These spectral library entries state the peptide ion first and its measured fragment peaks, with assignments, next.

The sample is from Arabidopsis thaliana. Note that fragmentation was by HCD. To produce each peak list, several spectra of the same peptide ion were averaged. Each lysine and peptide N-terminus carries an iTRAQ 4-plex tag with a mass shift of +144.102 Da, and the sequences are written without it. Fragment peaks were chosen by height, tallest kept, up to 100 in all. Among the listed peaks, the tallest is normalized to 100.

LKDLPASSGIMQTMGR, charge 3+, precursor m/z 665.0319
101.069 2 imm(Q)
101.086 4
104.051 3 imm(M)
110.069 5
133.040 2
136.073 5
141.099 3 int(PA-CO)
143.115 2
145.106 22 tag ion
147.889 1
158.089 6 y1-NH3
159.089 3
163.116 3
169.094 3 int(PA)
169.130 4
175.115 16 y1
183.108 2
183.145 4
196.242 1
196.685 1
214.077 2
218.022 2
218.850 2
228.178 4
232.135 4 y2
240.840 2
246.121 2
246.664 1
248.077 2
253.471 1
256.116 2
258.139 2 int(SGI)
260.102 3 int(MQ)
265.693 7 b2^2+
272.129 2
274.207 5
286.700 2
287.215 9
290.225 2
291.210 14
292.174 3
301.195 5
313.161 1
316.719 2
322.706 6
323.207 100 b3^2+
346.146 2 y3-NH3
350.186 4
361.145 3 int(MQT)
363.172 3 y3
379.124 2
379.240 2
379.748 31 b4^2+
388.225 7 int(KD)
402.236 3
414.275 2
416.221 3
428.274 9 b5^2+
444.591 3
463.795 5 b6^2+
464.220 5 y4
471.256 3
482.764 2
484.752 4
485.237 2
498.305 4 b7-H2O^2+
501.306 4 int(KDL)
532.810 4
562.268 2
570.327 3 b9-H2O^2+
575.252 3 y5-NH3
592.278 7 y5
645.406 25 b3
675.346 3
708.865 3
715.348 2
723.313 15 y6
730.481 2
758.489 10 b4
813.421 2
870.528 2
871.466 5
893.429 4 y8
895.111 2
980.450 2 y9
1010.701 1
1029.537 2
1067.473 2 y10
1139.504 2
1284.127 2
1411.153 1
1585.213 2
1601.530 2
1837.751 3
1881.174 2
Certainty: near certain, 99%

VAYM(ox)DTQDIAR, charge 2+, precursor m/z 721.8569
101.088 3
101.674 3
130.097 4
136.076 20 imm(Y)
143.107 6
145.108 94 tag ion
145.118 19
155.623 3
157.134 4 int(IA-CO)
158.092 21 y1-NH3
175.119 83 y1
185.128 5 int(IA)
188.150 4
199.073 4
201.125 4
207.113 6
207.527 3
212.101 4 int(TQ-H2O)
216.182 34 a1
227.066 4
229.128 17 y2-NH3
230.080 6
230.114 7 int(TQ)
234.417 3
244.092 6 int(QD)
244.177 44 b1
246.156 14 y2
247.107 3
260.134 5
263.033 2
270.191 3
280.558 3
291.214 14
308.318 3
312.959 3
315.215 34 b2
324.205 4
327.128 4 int(DTQ-H2O)
338.186 3
342.213 6 y3-NH3
345.140 18 int(DTQ)
359.240 100 y3
406.430 3
410.101 3
442.654 3
444.539 3
445.724 4
450.283 31 a3
457.240 6 y4-NH3
460.167 7 int(DTQD)
474.265 7 y4
478.278 18 b3
479.276 3 b3 isotope
543.204 4
561.313 12 b4-CH4SO
583.436 3
602.322 21 y5
619.959 3
625.311 5 b4
629.325 8
657.335 4
659.351 8
676.343 10 b5-CH4SO
686.362 4
703.372 80 y6
711.338 4
801.389 5
818.394 17 y7
875.415 5
901.435 30 y8-CH4SO
1020.482 5 b8-CH4SO
1021.454 4
1064.500 17 y9-CH4SO
1135.537 40 y10-CH4SO
1234.604 27
Certainty: near certain, 99%

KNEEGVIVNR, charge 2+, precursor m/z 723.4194
101.088 10
130.097 4
145.109 13 tag ion
157.072 10
157.108 4 y1-H2O
158.092 18 y1-NH3
175.119 68 y1
185.165 7 int(VI-CO)
212.103 5
213.160 5 int(VI)
214.118 6 int(VN)
237.100 3
238.083 7
255.109 15
270.181 7 int(GVI)
272.135 34 y2-NH3
286.143 4 int(EGV)
289.162 12 y2
291.214 4
314.206 5
330.701 13
354.177 9
371.206 9 y3-NH3
387.247 6
388.230 13 y3
395.222 11
399.223 5 int(EGVI)
414.727 4 b5-H2O^2+
417.308 10 b1
422.730 5
423.230 5
423.732 100 b5^2+
430.159 5 int(NEEG)
444.219 14
444.313 15
444.555 26
444.588 20
445.636 5
459.269 40
473.266 38 b6^2+
501.314 12 y4
503.359 5 a2
529.810 8 b7^2+
531.350 17 b2
632.397 10 a3
640.382 5 y6-NH3
645.336 6
657.404 51 y6
660.394 25 b3
702.357 9
714.910 7 p-NH3^2+
761.440 6 a4
768.444 5 y7-H2O
773.427 8
786.446 27 y7
789.436 17 b4
801.424 18
846.457 52 b5
886.515 4
897.485 7 y8-H2O
914.510 12
915.489 15 y8
917.528 25 a6
944.532 6
945.525 47 b6
1012.508 13 y9-NH3
1029.532 31 y9
1058.606 13 b7
1128.607 3
1284.701 13
1301.733 55
Certainty: near certain, 99%

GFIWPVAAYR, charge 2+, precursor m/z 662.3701
130.065 4
136.076 19 imm(Y)
145.107 4 tag ion
158.092 11 y1-NH3
159.091 14 imm(W)
169.133 20 int(PV-CO)
174.131 9
174.143 9
175.119 33 y1
197.128 18 int(PV)
202.131 35 b1
206.092 8
207.113 6
268.165 31 int(PVA)
278.150 4
311.208 6
321.156 15 y2-NH3
321.205 52 a2
338.183 6 y2
339.203 18 int(PVAA)
349.200 100 b2
383.207 6 int(WPV)
392.192 6 y3-NH3
409.219 5 y3
434.289 37 a3
445.803 14
462.284 33 b3
463.229 5 y4-NH3
474.270 5
480.257 7 y4
579.324 5 y5
604.373 9
648.361 7 b4
659.350 7 y6-NH3
676.377 52 y6
862.455 18 y7
975.539 5 y8
1179.626 7
Certainty: near certain, 99%